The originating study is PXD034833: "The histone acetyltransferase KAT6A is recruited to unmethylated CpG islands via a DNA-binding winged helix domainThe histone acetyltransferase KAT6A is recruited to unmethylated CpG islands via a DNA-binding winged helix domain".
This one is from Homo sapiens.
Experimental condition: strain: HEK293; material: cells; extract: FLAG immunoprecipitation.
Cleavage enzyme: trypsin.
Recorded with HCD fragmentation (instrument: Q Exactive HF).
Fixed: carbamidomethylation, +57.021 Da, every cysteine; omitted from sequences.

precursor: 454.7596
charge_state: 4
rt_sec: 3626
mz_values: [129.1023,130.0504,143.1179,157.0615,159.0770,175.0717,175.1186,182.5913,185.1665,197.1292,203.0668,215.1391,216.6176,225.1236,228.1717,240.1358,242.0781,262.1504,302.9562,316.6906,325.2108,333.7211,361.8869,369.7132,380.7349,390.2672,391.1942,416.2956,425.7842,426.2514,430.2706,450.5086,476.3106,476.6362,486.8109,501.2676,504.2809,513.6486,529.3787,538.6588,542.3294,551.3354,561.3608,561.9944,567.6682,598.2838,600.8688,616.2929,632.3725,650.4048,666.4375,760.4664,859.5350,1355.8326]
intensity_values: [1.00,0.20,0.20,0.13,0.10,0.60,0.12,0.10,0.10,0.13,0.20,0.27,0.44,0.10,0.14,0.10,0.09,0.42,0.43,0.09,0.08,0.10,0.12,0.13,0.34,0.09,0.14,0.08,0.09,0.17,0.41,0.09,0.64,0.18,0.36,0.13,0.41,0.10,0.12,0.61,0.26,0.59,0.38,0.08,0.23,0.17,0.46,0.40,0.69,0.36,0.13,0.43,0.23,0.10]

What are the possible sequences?
DSGEKVVEIVKKLESR 99%

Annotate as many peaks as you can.
175.1186 y1 +R; 262.1504 y2 +S; 391.1942 y3 +E; 504.2809 y4 +L; 632.3725 y5 +K; 316.6906 y5++; 760.4664 y6 +K; 380.7349 y6++; 859.5350 y7 +V; 430.2706 y7++; 486.8109 y8++ +I; 551.3354 y9++ +E; 600.8688 y10++ +V; 650.4048 y11++ +V; 476.6362 y12+++ +K; 538.6588 y14+++ +GE; 567.6682 y15+++ +S; 203.0668 b2 +DS; 616.2929 b6; 542.3294 y9-H2O++; 242.0781 b3-H2O; 598.2838 b6-H2O; 175.0717 a2; 450.5086 p-NH3++++; 228.1717 internal-KV

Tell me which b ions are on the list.
b2 and b6.

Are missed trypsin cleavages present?
Uncut after K5, K11 and K12; total 3.